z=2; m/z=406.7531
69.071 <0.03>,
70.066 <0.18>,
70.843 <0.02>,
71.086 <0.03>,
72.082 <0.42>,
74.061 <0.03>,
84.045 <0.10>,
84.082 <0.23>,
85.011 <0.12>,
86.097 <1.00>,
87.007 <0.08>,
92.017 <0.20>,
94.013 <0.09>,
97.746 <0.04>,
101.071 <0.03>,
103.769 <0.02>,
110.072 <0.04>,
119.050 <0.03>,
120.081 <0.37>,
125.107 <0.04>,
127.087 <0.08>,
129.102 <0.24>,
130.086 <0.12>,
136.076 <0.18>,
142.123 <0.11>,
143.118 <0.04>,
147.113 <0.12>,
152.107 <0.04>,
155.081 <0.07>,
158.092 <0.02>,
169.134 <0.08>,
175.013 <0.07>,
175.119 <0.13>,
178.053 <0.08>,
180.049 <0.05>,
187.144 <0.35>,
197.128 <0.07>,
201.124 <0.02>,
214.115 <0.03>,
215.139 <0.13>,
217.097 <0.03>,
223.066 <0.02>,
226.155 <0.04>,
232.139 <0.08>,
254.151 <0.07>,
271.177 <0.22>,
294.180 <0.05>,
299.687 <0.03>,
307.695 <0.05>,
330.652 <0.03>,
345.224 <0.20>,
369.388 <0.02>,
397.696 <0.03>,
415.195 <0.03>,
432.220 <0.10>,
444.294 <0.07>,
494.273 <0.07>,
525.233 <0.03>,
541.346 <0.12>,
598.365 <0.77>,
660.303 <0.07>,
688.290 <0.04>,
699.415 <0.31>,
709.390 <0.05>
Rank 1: LTGPVIGR (near certain, 99%)
PTMs: none; Elemental formula: C36H65N11O10; Monoisotopic mass: 811.4916 Da; Precursor error: +0.1 ppm; Share of listed intensity explained: 57%; Backbone bonds with an ion: 7 of 7; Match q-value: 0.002; Measured neutral mass: 811.492 Da; Residues the ladder does not order: none
What each peak is:
mz,ion
70.07,imm. P
72.08,imm. V
74.06,imm. T
86.10,imm. L/I
127.09,int(GP-28)
155.08,int(GP)
158.09,y1-17
175.12,y1
187.14,a2
197.13,b2-18
215.14,b2
232.14,y2
254.15,b3-18
271.18,y5^2
299.69,y6^2
345.22,y3
444.29,y4
541.35,y5
598.37,y6
699.42,y7

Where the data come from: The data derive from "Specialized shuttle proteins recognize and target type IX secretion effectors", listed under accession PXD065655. The sample analysed here came from Flavobacterium johnsoniae. Sample conditions: strain: CJ1827 (streptomycin-resistant derivative of ATCC 17061); material: cell lysate; medium: Casitone Yeast Extract (CYE); extract: anti-GFP co-immunoprecipitation after DSSO cross-linking. The peptides result from digestion with trypsin. Instrument for these spectra: Q Exactive Plus. Note that fragments of known charge are reported as if singly charged.